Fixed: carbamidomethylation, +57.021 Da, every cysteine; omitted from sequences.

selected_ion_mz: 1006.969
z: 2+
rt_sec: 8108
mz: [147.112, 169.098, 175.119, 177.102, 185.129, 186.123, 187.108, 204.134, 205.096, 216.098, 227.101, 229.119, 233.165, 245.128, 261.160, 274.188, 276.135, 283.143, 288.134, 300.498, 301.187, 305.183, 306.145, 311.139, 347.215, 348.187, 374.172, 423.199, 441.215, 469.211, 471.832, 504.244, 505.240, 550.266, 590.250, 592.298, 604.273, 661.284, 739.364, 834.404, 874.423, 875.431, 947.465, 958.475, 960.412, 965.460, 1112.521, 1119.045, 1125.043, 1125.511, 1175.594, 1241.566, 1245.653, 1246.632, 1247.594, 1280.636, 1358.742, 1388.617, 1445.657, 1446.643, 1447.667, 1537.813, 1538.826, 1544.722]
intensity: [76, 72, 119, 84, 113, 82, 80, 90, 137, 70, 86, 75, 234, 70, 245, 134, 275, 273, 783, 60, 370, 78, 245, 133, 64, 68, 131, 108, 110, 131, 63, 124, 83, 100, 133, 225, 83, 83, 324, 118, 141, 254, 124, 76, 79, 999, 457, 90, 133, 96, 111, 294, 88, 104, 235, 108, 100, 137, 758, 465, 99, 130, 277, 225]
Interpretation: GTFYVGFEFPEFTDATGK, 99%
Formula: C96H129N19O29; Calculated mass: 2011.9204 Da; Bond coverage: 12 of 17; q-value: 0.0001; From protein: Lipoprotein (Bd3118, Q6MIN5); Order taken from the database: G1-F3, P10-E11, T13-A15
Fragment matches: 965.460: y9 | 288.134: b3-H2O | 1445.657: y13 | 1112.521: y10 | 739.364: y7 | 1241.566: y11 | 283.143: int FY-CO | 306.145: b3 | 1544.722: y14 | 592.298: y6 | 205.096: int GF | 1388.617: y12 | 311.139: int FY | 590.250: int PEFTD | 469.211: b4 | 374.172: int EFP | 947.465: y9-H2O | 441.215: a4 | 550.266: b5-H2O | 204.134: y2 | 227.101: int PE | 177.102: int GF-CO | 661.284: int PEFTDA | 186.123: y2-H2O | 187.108: y2-NH3 | 305.183: y3 | 147.112: y1 | 245.128: int FP

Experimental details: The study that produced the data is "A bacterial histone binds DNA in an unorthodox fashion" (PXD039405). Recorded for this sample: organism: Bdellovibrio bacteriovorus; material: cells; extract: whole cell extract; method: Q Exactive, HCD, 120 min gradient. Enzyme: trypsin. Which fragmentation method? HCD.